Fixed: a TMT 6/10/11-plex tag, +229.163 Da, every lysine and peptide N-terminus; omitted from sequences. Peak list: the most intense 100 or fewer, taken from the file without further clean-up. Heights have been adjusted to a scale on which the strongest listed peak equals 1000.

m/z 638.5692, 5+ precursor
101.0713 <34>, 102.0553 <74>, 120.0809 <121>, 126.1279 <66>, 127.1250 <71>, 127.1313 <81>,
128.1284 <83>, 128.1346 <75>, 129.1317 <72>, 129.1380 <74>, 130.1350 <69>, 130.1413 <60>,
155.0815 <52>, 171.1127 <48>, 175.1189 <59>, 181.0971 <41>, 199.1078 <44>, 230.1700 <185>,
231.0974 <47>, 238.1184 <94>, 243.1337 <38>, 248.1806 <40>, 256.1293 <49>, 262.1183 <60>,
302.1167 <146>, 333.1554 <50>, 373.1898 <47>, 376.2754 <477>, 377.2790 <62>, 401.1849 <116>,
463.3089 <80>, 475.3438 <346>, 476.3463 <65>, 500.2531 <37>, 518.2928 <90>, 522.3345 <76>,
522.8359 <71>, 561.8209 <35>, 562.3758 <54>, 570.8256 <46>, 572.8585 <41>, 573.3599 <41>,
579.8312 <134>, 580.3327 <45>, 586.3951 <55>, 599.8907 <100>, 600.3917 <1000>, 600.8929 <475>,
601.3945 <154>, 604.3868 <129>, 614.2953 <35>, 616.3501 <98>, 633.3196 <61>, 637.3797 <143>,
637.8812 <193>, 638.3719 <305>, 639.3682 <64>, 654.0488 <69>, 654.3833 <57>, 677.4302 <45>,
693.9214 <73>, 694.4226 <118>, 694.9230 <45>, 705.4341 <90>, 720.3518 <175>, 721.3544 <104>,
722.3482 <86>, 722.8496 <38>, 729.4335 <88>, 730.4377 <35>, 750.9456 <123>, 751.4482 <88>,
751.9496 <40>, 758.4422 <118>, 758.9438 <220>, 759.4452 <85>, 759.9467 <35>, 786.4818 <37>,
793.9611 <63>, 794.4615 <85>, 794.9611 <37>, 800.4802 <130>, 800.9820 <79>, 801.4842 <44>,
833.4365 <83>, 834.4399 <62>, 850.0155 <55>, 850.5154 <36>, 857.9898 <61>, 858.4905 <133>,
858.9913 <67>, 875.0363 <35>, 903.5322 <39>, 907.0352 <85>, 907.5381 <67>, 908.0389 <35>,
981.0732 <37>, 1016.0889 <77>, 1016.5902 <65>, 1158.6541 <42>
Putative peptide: VETGILKPGM(ox)VVNFAPTGPTTEVK (confidence 0.98)
Mods: oxidation on M10; Calculated monoisotopic mass: 3187.8135 Da; Share of listed intensity explained: 65%; Bond coverage: 14 of 23; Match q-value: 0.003; Protein match: Elongation factor 1-alpha (A0A2D1N515); Precursor neutral mass: 3187.810 Da; Residues the ladder does not order: V1-G4, L6-K7, P8-G9, F14-A15, P16-G18, P19-T20
Peak annotations:
y1: 376.2754
y2: 475.3438
y3: 604.3868
y4: 705.4341
y6: 903.5322
y9: 1158.6541
y9++: 579.8312
y20+++: 858.4905
b4: 616.3501
b5: 729.4335
b7++: 600.3917
b9++: 677.4302
b10++: 750.9456
b11++: 800.4802
b12++: 850.0155
b13++: 907.0352
b15++: 1016.0889
y9-H2O++: 570.8256
int. PG: 155.0815
int. GI: 171.1127
int. PT-H2O: 181.0971
int. PT: 199.1078
int. ET: 231.0974
int. PTG-H2O: 238.1184
int. PTG: 256.1293
int. NF: 262.1183
int. PGM(ox): 302.1167
int. NFA: 333.1554
int. PGM(ox)V: 401.1849
int. PGM(ox)VV: 500.2531
int. PGM(ox)VVN: 614.2953
E immonium: 102.0553
F immonium: 120.0809
whole tag: 230.1700
reporter: 126.1279
reporter: 127.1250
reporter: 127.1313
reporter: 128.1284
reporter: 128.1346
reporter: 129.1317
reporter: 129.1380
reporter: 130.1350
reporter: 130.1413
y1 iso1: 377.2790
y2 iso1: 476.3463
y9++ iso1: 580.3327
b7++ iso1: 600.8929
b7++ iso2: 601.3945
b5 iso1: 730.4377
b10++ iso1: 751.4482
b10++ iso2: 751.9496
b11++ iso1: 800.9820
b11++ iso2: 801.4842
b12++ iso1: 850.5154
b13++ iso1: 907.5381
b13++ iso2: 908.0389
b15++ iso1: 1016.5902

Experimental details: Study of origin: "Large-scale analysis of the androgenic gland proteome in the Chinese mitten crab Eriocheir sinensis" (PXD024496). The sample originates from Eriocheir sinensis. The sample was digested using trypsin. Instrument = Q Exactive HF; fragmentation = HCD.